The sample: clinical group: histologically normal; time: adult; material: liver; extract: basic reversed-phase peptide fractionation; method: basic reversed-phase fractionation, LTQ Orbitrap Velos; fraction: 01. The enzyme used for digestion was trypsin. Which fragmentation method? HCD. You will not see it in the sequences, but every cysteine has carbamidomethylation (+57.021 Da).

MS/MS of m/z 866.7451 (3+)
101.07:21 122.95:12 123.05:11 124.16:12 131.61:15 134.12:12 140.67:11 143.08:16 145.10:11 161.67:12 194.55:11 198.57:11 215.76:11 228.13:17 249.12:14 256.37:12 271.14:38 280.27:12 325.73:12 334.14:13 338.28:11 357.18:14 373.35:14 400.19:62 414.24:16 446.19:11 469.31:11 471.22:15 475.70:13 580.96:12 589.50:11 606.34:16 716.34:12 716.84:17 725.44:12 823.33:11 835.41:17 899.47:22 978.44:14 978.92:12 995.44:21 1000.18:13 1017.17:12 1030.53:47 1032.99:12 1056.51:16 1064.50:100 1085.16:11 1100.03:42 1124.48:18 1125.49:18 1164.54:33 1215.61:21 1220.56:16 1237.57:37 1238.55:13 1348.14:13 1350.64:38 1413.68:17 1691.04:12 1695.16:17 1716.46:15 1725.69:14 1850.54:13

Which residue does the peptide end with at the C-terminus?
Arginine [R].

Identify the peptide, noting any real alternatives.
(carb)-VQEAPIDEHWIIECNDGVFQR (0.99)

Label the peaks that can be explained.
101.07 [immonium Q]; 143.08 [b1]; 271.14 [b2]; 400.19 [b3]; 471.22 [b4]; 606.34 [y5]; 835.41 [y7]; 995.44 [y8]; 1064.50 [y17²⁺]; 1100.03 [y18²⁺]; 1124.48 [y9]; 1164.54 [y19²⁺]; 1220.56 [y10-NH3]; 1237.57 [y10]; 1350.64 [y11]

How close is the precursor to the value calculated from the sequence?
m/z calculated: 866.7396. Resulting error: +6.4 ppm.

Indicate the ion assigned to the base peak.
m/z 1064.50: y17²⁺, the last 17 residues (PIDEHWIIECNDGVFQR), charge 2+.

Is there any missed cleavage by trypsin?
None were missed.